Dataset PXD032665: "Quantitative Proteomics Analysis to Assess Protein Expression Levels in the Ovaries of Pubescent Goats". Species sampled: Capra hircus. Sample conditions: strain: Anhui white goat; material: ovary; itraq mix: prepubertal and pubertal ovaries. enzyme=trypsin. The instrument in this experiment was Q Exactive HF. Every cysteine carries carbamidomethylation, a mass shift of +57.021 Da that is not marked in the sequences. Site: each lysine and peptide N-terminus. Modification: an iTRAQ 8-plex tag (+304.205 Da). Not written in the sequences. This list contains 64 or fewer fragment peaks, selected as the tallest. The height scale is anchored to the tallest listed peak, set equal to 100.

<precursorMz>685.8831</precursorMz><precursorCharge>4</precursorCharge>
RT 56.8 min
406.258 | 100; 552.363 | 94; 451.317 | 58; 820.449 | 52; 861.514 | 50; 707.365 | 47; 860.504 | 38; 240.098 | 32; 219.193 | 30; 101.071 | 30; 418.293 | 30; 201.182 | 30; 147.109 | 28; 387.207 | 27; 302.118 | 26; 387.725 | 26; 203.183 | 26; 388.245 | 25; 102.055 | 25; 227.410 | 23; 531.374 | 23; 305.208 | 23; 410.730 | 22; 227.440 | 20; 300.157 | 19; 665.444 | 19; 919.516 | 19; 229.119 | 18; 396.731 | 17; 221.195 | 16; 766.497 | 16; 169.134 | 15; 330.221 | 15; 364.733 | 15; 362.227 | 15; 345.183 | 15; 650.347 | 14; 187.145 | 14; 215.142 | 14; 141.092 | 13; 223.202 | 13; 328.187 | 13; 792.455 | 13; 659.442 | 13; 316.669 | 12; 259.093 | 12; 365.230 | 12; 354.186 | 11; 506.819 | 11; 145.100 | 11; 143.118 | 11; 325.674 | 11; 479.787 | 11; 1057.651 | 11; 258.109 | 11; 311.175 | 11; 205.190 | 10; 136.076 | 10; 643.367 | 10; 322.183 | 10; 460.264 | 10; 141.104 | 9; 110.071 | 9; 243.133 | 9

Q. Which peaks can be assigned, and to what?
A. 451.32 -> y_1 +K, 552.36 -> y_2 +T, 665.44 -> y_3 +I, 766.50 -> y_4 +T, 406.26 -> b_1 +T, 650.35 -> b_3 +PM(+15.99), 707.37 -> b_4 +G, 820.45 -> b_5 +I, 919.52 -> b_6 +V, 643.37 -> b_4-CH4SO, 792.46 -> a_5, 302.12 -> int PM(+15.99)G, 328.19 -> int VLD, 101.07 -> immonium Q, 102.06 -> immonium E, 305.21 -> cleaved tag

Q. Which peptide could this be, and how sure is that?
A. {"TPM(+15.99)GIVLDALEQQEETITK": 0.90}